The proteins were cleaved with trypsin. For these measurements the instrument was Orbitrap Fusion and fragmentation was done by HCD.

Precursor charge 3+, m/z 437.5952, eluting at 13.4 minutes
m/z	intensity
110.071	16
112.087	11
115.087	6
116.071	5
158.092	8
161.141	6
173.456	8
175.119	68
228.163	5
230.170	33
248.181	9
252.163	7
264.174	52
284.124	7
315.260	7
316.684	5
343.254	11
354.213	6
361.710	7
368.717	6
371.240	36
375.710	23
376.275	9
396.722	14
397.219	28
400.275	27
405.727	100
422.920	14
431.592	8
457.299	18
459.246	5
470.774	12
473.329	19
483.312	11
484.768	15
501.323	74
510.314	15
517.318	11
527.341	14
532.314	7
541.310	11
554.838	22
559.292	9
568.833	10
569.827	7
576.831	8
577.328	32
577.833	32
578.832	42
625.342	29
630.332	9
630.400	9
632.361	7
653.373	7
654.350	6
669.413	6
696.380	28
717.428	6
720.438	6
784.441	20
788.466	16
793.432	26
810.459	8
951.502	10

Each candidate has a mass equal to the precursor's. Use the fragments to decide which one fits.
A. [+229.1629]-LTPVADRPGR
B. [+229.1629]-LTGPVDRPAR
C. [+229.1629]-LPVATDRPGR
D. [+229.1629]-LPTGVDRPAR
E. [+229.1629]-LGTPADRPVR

Candidate E. Match counts for b and y ions: 4 for A, 7 for B, 4 for C, 4 for D and 13 for E.

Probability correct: 0.99
What each peak is:
| m/z | ion |
|---|---|
| 175.119 | y(1) +R |
| 371.240 | y(3) +PV |
| 527.341 | y(4) +R |
| 264.174 | y(4)²⁺ |
| 810.459 | y(7) +PAD |
| 484.768 | y(9)²⁺ +GT |
| 343.254 | b(1) +[+229.1629]-L |
| 400.275 | b(2) +G |
| 501.323 | b(3) +T |
| 669.413 | b(5) +PA |
| 784.441 | b(6) +D |
| 470.774 | b(7)²⁺ +R |
| 568.833 | b(9)²⁺ +PV |
| 158.092 | y(1)-NH3 |
| 354.213 | y(3)-NH3 |
| 510.314 | y(4)-NH3 |
| 625.342 | y(5)-NH3 |
| 696.380 | y(6)-NH3 |
| 793.432 | y(7)-NH3 |
| 397.219 | y(7)-NH3²⁺ |
| 951.502 | y(9)-NH3 |
| 483.312 | b(3)-H2O |
| 315.260 | a(1) |
| 473.329 | a(3) |
| 431.592 | prec-H2O³⁺ |
| 284.124 | PAD internal |
| 112.087 | imm. R-NH3 |
| 230.170 | tag ion |